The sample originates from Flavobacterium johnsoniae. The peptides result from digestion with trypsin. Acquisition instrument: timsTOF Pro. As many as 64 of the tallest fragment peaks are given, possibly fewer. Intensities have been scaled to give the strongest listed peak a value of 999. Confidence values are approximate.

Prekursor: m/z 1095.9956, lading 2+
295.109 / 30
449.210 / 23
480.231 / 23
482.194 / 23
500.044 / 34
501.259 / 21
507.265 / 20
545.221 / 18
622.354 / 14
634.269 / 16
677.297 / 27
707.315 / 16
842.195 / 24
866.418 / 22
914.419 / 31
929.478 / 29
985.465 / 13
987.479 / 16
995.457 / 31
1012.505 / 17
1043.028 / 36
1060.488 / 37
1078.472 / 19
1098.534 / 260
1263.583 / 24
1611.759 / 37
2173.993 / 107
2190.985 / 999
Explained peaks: 622.354 is y5, 677.297 is b6, 1012.505 is y8, 1611.759 is y13, 2190.985 is precursor
Shortlist:
- TTMM[Oxidation]VPDNWSFDQVYNVK 40%
- TTM[Oxidation]MVPDNWSFDQVYNVK 20%